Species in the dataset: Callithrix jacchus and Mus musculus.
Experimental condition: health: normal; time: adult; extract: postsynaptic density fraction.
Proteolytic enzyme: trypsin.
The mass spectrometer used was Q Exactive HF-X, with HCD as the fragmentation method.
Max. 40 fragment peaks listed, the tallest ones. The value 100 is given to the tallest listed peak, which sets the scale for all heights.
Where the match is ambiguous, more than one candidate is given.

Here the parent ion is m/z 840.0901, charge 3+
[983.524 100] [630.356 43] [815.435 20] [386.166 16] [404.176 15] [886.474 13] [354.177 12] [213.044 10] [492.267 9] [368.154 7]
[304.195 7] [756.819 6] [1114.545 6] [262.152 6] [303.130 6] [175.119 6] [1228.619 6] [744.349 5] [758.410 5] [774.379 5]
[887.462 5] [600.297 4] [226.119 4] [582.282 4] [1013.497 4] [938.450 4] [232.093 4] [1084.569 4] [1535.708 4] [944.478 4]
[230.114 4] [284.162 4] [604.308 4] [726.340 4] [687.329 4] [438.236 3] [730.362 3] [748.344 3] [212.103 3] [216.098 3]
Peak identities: [(175.119, "y1+ +R"), (262.152, "y2+ +S"), (630.356, "y6+"), (758.410, "y7+ +Q"), (815.435, "y8+ +G"), (886.474, "y9+ +A"), (983.524, "y10+ +P"), (492.267, "y10++"), (1084.569, "y11+ +T"), (1228.619, "y13+ +GS"), (232.093, "b3+ +SSG"), (303.130, "b4+ +A"), (404.176, "b5+ +T"), (600.297, "b7+ +PV"), (687.329, "b8+ +S"), (744.349, "b9+ +G"), (938.450, "b11+ +PP"), (1535.708, "b18+"), (386.166, "b5-H2O+"), (582.282, "b7-H2O+"), (726.340, "b9-H2O+"), (1114.545, "b13-H2O+"), (212.103, "int. GAT-H2O"), (216.098, "int. SGA"), (226.119, "int. QP"), (230.114, "int. GAT"), (284.162, "int. PVS"), (354.177, "int. PAGQ"), (438.236, "int. PVSGP")]
Peptide call: SSGATPVSGPPPPSAGSTPAGQPTAVSR
Assignment confidence: 99%
Modified residues: none
Elemental formula: C106H172N32O39
Theoretical neutral mass: 2517.2459 Da
Error: +1.0 ppm
Matched intensity: 84%
From protein: SRC kinase signaling inhibitor 1 (SRCIN1, F7FFT2)
Residues whose order the peaks leave open: S1-G3, P6-V7, P12-A15, G16-S17, P23-V26